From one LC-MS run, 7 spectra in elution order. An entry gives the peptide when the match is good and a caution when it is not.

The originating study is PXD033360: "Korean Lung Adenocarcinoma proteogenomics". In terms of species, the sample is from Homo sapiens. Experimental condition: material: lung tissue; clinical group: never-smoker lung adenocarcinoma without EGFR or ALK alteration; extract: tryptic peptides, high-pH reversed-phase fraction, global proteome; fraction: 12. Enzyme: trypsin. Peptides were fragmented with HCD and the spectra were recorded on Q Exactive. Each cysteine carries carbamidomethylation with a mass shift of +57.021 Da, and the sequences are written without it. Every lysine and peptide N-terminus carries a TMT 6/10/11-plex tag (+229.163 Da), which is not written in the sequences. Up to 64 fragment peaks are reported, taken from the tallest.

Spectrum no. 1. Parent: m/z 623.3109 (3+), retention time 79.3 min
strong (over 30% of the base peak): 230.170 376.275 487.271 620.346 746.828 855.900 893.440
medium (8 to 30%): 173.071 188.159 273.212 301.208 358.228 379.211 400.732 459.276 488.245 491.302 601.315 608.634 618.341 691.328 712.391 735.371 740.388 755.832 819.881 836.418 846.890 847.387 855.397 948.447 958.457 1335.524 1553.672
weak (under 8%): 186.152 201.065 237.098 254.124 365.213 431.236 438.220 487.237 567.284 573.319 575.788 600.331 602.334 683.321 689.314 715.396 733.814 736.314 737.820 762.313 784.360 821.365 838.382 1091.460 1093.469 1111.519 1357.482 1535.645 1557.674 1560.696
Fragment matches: 230.170 cleaved tag, 273.212 a1, 301.208 b1, 358.228 b2, 376.275 y1, 379.211 b5^2+, 438.220 y6-18^2+, 459.276 a3, 487.271 b3, 488.245 b6^2+, 491.302 y2, 567.284 b8^2+, 573.319 a4, 601.315 b4, 602.334 y3-18, 620.346 y3, 689.314 b10^2+, 691.328 y9^2+, 735.371 y4, 737.820 b11-18^2+, 740.388 b5-17, 746.828 b11^2+, 784.360 y11^2+, 836.418 y5, 893.440 y6, 958.457 b6-17, 1111.519 y7
Call: AGENRW[Dioxidation]GTDEDK
ID confidence: highly likely, 90%
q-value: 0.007
Neutral mass: 1866.911 Da

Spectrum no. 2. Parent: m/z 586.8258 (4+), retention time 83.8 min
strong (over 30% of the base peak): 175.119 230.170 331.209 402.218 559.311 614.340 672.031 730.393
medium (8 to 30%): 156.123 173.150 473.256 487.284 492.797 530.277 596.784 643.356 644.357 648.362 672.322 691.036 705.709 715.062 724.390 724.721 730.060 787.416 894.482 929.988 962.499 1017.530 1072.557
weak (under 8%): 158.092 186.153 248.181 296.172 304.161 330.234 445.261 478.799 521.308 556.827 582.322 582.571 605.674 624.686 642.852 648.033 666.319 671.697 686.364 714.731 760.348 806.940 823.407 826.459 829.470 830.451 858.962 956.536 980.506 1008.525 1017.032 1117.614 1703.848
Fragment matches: 158.092 y1-17, 175.119 y1, 230.170 cleaved tag, 331.209 y3, 402.218 b2, 445.261 a3, 473.256 b3, 487.284 y7^2+, 492.797 b6^2+, 521.308 b7^2+, 530.277 b4, 556.827 b8^2+, 559.311 y9^2+, 582.322 precursor-18^4+, 582.571 precursor-17^4+, 605.674 y14^3+, 614.340 b9^2+, 624.686 y15^3+, 642.852 b10^2+, 643.356 b10^2+ 13C, 648.362 y16^3+, 672.031 b15^3+, 686.364 b11^2+, 691.036 b16^3+, 956.536 y7-17, 1117.614 y9
Call: GDAGPKGADGSP[Oxidation]GKDGVR
ID confidence: more likely than not, 70%
Other possibilities: another sequence or form - less likely, 30%
Neutral mass: 2343.274 Da

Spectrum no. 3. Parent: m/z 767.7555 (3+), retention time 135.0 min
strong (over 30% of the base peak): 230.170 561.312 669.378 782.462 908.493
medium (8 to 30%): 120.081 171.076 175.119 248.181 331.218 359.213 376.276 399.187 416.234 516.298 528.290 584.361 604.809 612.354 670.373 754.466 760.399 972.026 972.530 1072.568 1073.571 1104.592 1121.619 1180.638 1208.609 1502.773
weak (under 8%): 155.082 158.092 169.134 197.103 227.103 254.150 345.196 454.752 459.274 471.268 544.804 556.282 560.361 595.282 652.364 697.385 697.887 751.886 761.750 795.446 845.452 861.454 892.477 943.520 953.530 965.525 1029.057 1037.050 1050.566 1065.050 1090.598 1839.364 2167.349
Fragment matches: 155.082 internal GP, 158.092 y1-17, 171.076 internal P[Oxidation]G, 175.119 y1, 230.170 cleaved tag, 254.150 internal GPV, 331.218 a1, 359.213 b1, 399.187 internal P[Oxidation]GID, 416.234 b2, 454.752 y10^2+, 471.268 y5, 528.290 y6, 561.312 y12^2+, 584.361 a4, 612.354 b4, 669.378 b5, 697.385 b12^2+, 697.887 b12^2+ 13C, 751.886 y16-17^2+, 754.466 a6, 760.399 y16^2+, 761.750 precursor-18^3+, 782.462 b6, 795.446 y9, 845.452 y18^2+, 908.493 y10, 943.520 y20^2+, 972.026 y21^2+, 972.530 y21^2+ 13C, 1104.592 y12-17, 1121.619 y12, 1180.638 b10, 1502.773 y16-17
Call: EGPVGLP[Oxidation]GIDGRP[Oxidation]GPIGPAGAR
ID confidence: more likely than not, 70%
Other possibilities: another sequence or form - less likely, 30%
Neutral mass: 2300.245 Da

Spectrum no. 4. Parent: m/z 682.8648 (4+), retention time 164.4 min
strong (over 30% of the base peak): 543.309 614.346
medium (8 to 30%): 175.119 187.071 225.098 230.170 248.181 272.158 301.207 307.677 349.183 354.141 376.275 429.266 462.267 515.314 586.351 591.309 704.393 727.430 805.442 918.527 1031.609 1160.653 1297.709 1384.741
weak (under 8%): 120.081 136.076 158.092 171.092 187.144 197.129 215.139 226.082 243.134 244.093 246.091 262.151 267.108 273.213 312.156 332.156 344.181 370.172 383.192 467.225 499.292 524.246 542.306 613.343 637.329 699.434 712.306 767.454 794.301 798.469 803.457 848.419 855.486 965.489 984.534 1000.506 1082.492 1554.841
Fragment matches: 158.092 y1-17, 175.119 y1, 187.071 internal GE, 187.144 internal IT-28, 197.129 internal IT-18, 215.139 internal IT, 225.098 internal SH, 226.082 internal GEG-18, 230.170 cleaved tag, 243.134 internal EL, 244.093 internal GEG, 246.091 internal GMG, 262.151 y2, 267.108 internal HE, 273.213 a1, 301.207 b1, 332.156 y3-17, 344.181 internal TLE, 349.183 y3, 354.141 internal SHE, 429.266 b2, 462.267 y4, 467.225 internal ISHE, 515.314 a3, 543.309 b3, 586.351 a4, 591.309 y5, 614.346 b4, 699.434 a5, 704.393 y6, 727.430 b5, 798.469 b6, 805.442 y7, 848.419 b15^2+, 855.486 b7, 918.527 y8, 984.534 b8, 1000.506 y19^2+, 1031.609 y9, 1160.653 y10, 1297.709 y11, 1384.741 y12, 1554.841 y14
Call: AQNAIAGEGMGISHELITLEISSR at M+2
ID confidence: almost certain, 99%
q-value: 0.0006
Neutral mass: 2727.430 Da (M+2 peak)

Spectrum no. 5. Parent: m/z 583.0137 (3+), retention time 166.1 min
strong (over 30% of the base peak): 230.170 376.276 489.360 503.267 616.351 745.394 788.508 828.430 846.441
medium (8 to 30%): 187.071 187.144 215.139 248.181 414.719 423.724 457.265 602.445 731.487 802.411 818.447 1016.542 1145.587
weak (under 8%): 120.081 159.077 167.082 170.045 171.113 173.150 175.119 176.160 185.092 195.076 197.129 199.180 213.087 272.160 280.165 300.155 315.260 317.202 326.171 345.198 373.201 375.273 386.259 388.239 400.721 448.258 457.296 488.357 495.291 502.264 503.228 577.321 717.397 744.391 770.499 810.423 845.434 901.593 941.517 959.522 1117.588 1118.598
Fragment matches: 159.077 internal AD-28, 171.113 internal IG, 187.071 internal AD, 187.144 internal TI-28, 197.129 internal TI-18, 215.139 internal TI, 230.170 cleaved tag, 272.160 internal TIG, 300.155 internal ADI, 317.202 b1, 376.276 y1, 388.239 b2, 457.265 internal IETI, 489.360 y2, 503.267 b3, 602.445 y3, 616.351 b4, 717.397 a5, 731.487 y4, 745.394 b5, 770.499 y5-18, 788.508 y5, 818.447 a6, 828.430 b6-18, 846.441 b6, 901.593 y6, 941.517 b7-18, 959.522 b7, 1016.542 b8, 1117.588 a9, 1118.598 a9 13C, 1145.587 b9
Call: SADIETIGEILK
ID confidence: almost certain, 99%
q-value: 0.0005
Neutral mass: 1746.019 Da

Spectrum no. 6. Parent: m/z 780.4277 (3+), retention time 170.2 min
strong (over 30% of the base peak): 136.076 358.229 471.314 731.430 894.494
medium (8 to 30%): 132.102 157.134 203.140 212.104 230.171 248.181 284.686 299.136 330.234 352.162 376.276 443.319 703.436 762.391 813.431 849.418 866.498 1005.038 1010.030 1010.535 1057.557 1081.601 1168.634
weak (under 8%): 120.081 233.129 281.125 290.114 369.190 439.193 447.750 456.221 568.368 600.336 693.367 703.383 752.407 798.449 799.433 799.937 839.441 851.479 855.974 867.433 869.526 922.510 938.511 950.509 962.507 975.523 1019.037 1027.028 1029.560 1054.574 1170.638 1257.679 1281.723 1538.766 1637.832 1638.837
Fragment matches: 132.102 y1, 136.076 immonium Y, 203.140 y2, 212.104 internal PN, 230.171 cleaved tag, 281.125 internal PNS-18, 299.136 internal PNS, 330.234 a1, 358.229 b1, 369.190 internal PDR, 443.319 a2, 456.221 internal SPDR, 471.314 b2, 568.368 b3, 600.336 y6, 693.367 internal PDRIPN, 703.436 a4, 731.430 b4, 813.431 b11^2+, 866.498 a5, 869.526 y8, 894.494 b5, 975.523 b14^2+, 1010.030 b15-18^2+, 1010.535 b15-18^2+ 13C, 1019.037 b15^2+, 1029.560 a6, 1057.557 b6, 1081.601 y10, 1168.634 y11, 1170.638 b7, 1257.679 b8, 1281.723 y12
Call: QLPYYYLSPDRIPNSVAI at M+1
ID confidence: almost certain, 99%
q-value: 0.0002
Neutral mass: 2338.261 Da (M+1 peak)

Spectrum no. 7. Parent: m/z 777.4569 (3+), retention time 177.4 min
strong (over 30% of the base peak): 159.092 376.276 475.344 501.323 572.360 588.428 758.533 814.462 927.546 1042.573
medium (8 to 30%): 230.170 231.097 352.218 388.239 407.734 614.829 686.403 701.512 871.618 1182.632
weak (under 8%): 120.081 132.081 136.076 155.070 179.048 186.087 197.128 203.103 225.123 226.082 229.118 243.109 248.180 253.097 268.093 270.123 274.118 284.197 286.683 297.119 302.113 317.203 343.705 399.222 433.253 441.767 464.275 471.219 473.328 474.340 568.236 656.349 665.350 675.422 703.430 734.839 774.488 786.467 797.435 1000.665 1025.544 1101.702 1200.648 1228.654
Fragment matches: 159.092 immonium W, 186.087 internal AN, 203.103 internal TE-28, 229.118 internal ID, 230.170 cleaved tag, 231.097 internal TE, 243.109 internal NQ, 274.118 internal DW-28, 284.197 internal IGL, 302.113 internal DW, 317.203 b1, 376.276 y1, 388.239 b2, 471.219 internal NQID, 473.328 a3, 475.344 y2, 501.323 b3, 572.360 b4, 588.428 y3, 686.403 b5, 701.512 y4, 758.533 y5, 786.467 a6, 797.435 b6-17, 814.462 b6, 871.618 y6, 927.546 b7, 1000.665 y7, 1025.544 b8-17, 1042.573 b8, 1101.702 y8, 1228.654 b9
Call: SALANQIDWTEIGLIVK at M+1
ID confidence: almost certain, 99%
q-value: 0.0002
Neutral mass: 2329.349 Da (M+1 peak)